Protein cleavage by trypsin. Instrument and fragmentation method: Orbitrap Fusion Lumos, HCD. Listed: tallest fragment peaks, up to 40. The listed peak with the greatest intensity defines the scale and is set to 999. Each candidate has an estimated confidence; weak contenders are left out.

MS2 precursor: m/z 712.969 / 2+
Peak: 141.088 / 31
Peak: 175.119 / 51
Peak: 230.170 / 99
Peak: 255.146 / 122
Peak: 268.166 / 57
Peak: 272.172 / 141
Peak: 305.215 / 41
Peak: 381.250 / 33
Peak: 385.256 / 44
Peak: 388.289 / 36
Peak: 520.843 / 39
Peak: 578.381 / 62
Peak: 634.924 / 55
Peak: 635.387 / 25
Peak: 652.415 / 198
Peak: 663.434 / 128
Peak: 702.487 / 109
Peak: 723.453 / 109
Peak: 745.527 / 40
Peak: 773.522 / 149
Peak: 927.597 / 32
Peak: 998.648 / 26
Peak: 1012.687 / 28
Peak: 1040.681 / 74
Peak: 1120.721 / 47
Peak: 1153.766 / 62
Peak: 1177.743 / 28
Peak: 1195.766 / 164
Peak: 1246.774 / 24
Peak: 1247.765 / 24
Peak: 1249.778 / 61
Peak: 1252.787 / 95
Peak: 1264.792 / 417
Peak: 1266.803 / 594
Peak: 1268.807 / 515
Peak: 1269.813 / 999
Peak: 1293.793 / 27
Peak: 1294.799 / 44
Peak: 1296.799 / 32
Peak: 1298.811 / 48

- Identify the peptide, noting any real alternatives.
  VGLK(tmtpro)APGIIPR (0.99)

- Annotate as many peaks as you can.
  y1+: 175.119
y2-NH3+: 255.146
internal-PGI: 268.166
y2+: 272.172
cleaved tag: 305.215
internal-PGII: 381.250
y3+: 385.256
b8++: 520.843
y8++: 578.381
y9++: 634.924
y6-NH3+: 635.387
y6+: 652.415
y10++: 663.434
b4+: 702.487
y7+: 723.453
a5+: 745.527
b5+: 773.522
b7+: 927.597
a8+: 1012.687
b8+: 1040.681
b9+: 1153.766

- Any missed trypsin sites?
  1 found, after K4.

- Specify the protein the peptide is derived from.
  ATP synthase F(1) complex subunit alpha, mitochondrial (Atp5f1a, Q03265), residues 172 to 182.